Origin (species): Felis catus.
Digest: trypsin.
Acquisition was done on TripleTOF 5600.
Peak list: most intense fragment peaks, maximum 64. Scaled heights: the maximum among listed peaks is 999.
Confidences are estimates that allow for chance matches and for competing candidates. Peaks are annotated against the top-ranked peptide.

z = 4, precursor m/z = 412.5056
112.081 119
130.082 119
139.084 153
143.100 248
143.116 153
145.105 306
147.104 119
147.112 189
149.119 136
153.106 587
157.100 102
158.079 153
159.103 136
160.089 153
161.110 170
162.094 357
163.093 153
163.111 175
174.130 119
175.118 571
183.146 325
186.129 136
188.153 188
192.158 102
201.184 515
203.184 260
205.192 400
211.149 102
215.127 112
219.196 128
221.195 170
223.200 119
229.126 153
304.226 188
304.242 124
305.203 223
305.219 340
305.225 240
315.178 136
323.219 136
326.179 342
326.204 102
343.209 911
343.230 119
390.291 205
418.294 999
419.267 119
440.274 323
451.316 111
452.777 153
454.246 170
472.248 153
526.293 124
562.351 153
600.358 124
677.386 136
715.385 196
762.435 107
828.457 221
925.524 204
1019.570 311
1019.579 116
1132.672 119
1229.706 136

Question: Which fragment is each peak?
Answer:
ion	m/z
y1	175.118
y2-NH3	229.126
y3-NH3	326.179
y3	343.209
b1	418.294
y5++	452.777
y4-H2O	454.246
y4	472.248
y6	1019.579
y7	1132.672
y8	1229.706

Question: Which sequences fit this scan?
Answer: (itraq8)-LPLDK(itraq8)EPAR, probability 0.99

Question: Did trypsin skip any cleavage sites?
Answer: 1 missed, following K5.

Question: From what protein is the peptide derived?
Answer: Plectin (PYGM, A0ABI7VTX6), residues 1395 to 1403.

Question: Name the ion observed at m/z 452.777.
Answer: It is y5++ at m/z 452.777: the last 5 residues (KEPAR), charge 2+.